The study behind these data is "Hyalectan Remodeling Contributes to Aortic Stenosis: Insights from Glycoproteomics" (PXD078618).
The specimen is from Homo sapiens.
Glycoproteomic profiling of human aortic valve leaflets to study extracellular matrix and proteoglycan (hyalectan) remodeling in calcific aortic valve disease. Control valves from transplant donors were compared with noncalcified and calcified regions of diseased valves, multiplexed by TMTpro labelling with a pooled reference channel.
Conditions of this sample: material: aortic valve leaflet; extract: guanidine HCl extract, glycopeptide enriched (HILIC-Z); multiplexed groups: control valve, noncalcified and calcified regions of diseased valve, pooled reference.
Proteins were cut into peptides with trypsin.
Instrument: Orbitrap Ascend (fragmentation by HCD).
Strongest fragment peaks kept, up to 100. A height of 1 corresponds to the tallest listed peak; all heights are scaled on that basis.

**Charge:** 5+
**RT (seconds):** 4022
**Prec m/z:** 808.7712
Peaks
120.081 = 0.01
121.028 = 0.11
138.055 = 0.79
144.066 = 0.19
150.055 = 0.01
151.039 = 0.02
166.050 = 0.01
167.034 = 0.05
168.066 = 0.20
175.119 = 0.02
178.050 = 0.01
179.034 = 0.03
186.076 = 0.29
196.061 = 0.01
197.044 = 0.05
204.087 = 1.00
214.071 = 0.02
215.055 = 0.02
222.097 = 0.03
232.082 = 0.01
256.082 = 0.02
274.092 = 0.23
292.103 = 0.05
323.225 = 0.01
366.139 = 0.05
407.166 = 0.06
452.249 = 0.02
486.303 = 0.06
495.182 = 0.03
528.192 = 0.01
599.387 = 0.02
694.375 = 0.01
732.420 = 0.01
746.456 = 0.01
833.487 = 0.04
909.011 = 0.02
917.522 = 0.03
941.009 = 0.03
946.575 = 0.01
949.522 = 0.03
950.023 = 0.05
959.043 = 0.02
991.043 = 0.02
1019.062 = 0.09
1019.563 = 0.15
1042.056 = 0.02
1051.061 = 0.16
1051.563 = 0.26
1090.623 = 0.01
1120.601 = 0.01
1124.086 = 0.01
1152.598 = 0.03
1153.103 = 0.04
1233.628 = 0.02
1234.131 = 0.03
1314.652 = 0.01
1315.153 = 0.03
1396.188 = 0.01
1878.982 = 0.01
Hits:
1. (+304.21)-M(+15.99)IEN(+2141.79)GSLSFLPTLR - 90%
Elemental formula: C161[13C]7H276N26[15N]2O82S
Monoisotopic mass: 4038.8184 Da
Error: +0.3 ppm
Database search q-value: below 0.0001
Protein match: Biglycan (BGN, P21810)
Position in protein: 267-280
Organism: Homo sapiens
Observed mass: 4038.820 Da
Stretches of unproven order: I2-E3, G5-S6, P11-L13
Fragment matches: 120.081 (immonium F), 138.055 (oxonium HexNAc fragment), 144.066 (oxonium HexNAc fragment), 168.066 (oxonium HexNAc-2H2O), 175.119 (y1), 186.076 (oxonium HexNAc-H2O), 204.087 (oxonium HexNAc), 274.092 (oxonium NeuAc-H2O), 292.103 (oxonium NeuAc), 366.139 (oxonium HexHexNAc), 452.249 (b1), 486.303 (y4), 528.192 (oxonium Hex2HexNAc), 599.387 (y5), 694.375 (b3), 746.456 (y6), 833.487 (y7), 946.575 (y8), 949.522 (Y0^2), 950.023 (Y0^2 13C), 1051.061 (Y1^2), 1051.563 (Y1^2 13C), 1090.623 (y10), 1124.086 (Y1+Fuc^2), 1152.598 (b8), 1233.628 (Y3^2), 1234.131 (Y3^2 13C), 1314.652 (Y4^2), 1315.153 (Y4^2 13C)